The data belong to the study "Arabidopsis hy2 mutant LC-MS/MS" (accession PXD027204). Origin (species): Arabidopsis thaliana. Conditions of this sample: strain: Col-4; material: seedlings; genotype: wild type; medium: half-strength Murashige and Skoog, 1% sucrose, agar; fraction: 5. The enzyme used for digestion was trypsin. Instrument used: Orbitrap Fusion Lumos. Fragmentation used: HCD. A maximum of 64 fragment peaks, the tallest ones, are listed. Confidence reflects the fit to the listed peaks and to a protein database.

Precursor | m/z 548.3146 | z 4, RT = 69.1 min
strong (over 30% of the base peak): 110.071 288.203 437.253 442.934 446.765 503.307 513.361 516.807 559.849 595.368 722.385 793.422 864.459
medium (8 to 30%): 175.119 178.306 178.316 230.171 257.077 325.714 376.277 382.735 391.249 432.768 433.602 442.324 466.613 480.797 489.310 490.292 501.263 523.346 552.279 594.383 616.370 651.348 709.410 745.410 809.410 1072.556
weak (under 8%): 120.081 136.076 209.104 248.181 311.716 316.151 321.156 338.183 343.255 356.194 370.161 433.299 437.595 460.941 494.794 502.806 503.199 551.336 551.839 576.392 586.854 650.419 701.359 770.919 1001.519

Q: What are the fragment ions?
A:
ion	m/z
y1 +R	175.119
y2 +Y	338.183
y3 +V	437.253
y4 +D	552.279
y5 +V	651.348
y6 +A	722.385
y7 +A	793.422
y8 +A	864.459
y9 +H	1001.519
y9^2	501.263
y10 +A	1072.556
y14^2	770.919
b1 +[+229.1629]-I	343.255
b2 +V	442.324
b3 +A	513.361
b4 +H	650.419
b4^2	325.714
b5^2 +N	382.735
b6^2 +Q	446.765
b7^2 +L	503.307
b8^2 +L	559.849
b9^2 +A	595.368
b10^3 +H	442.934
b11^3 +A	466.613
b12^3 +A	490.292
y2-NH3	321.156
b7-NH3^2	494.794
b8-NH3^2	551.336
b9-NH3^2	586.854
internal AH	209.104
internal NQL	356.194
H immonium	110.071
Y immonium	136.076
tag ion	230.171
b8-NH3^2 isotope	551.839

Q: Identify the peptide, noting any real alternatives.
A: {"[+229.1629]-IVAHNQLLAHAAAVDVYR": 0.99}

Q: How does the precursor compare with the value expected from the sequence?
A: m/z calculated: 548.3141. Resulting error: +1.0 ppm.

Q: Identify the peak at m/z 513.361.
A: The peak at m/z 513.361 comes from b3, that is, the first 3 residues (IVA), charge 1+.